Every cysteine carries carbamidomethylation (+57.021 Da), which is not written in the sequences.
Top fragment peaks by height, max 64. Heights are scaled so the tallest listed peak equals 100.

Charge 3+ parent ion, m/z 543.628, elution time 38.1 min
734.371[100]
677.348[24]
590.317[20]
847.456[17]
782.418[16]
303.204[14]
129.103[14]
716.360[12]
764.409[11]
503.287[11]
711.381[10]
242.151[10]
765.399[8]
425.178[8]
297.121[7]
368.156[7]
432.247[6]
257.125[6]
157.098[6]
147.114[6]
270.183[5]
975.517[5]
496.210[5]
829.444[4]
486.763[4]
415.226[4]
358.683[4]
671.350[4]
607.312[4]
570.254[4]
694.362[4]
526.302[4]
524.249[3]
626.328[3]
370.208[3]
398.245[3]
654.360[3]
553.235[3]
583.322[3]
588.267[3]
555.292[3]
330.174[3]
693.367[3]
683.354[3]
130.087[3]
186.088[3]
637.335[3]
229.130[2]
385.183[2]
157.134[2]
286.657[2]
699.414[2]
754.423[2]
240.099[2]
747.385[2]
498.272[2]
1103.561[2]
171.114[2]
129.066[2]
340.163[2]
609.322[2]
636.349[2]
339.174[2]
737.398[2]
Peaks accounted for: 147.114 = y(1), 303.204 = y(3), 432.247 = y(4), 503.287 = y(5), 590.317 = y(6), 677.348 = y(7), 339.174 = y(7)++, 734.371 = y(8), 847.456 = y(9), 975.517 = y(11), 157.098 = b(2), 270.183 = b(3), 398.245 = b(4), 526.302 = b(5), 583.322 = b(6), 654.360 = b(7), 711.381 = b(8), 782.418 = b(9), 130.087 = y(1)-NH3, 286.657 = y(6)-H2O++, 330.174 = y(7)-H2O++, 716.360 = y(8)-H2O, 358.683 = y(8)-H2O++, 829.444 = y(9)-H2O, 607.312 = y(14)-H2O++, 671.350 = y(15)-H2O++, 636.349 = b(7)-H2O, 637.335 = b(7)-NH3, 693.367 = b(8)-H2O, 764.409 = b(9)-H2O, 765.399 = b(9)-NH3, 129.103 = a(2), 754.423 = a(9), 129.066 = internal GA, 171.114 = internal LG, 186.088 = internal QG, 229.130 = internal QQ-CO, 242.151 = internal LQ, 257.125 = internal QQ, 370.208 = internal LQQ, 385.183 = internal QQGA
Match: GVLQQGAGALGSSAQ(+0.98)GVK
Est. probability: 99%
Other contenders: n/a
Bond coverage: 15 of 17; Source protein: Palmitoyltransferase ZDHHC11 (ZDHHC11, Q9H8X9); Residues: 297-314; Taxon: Homo sapiens; Order not shown by the fragments: G1-V2, G16-V17

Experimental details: Organism(s): Homo sapiens. The protease used was trypsin. Fragmentation | HCD.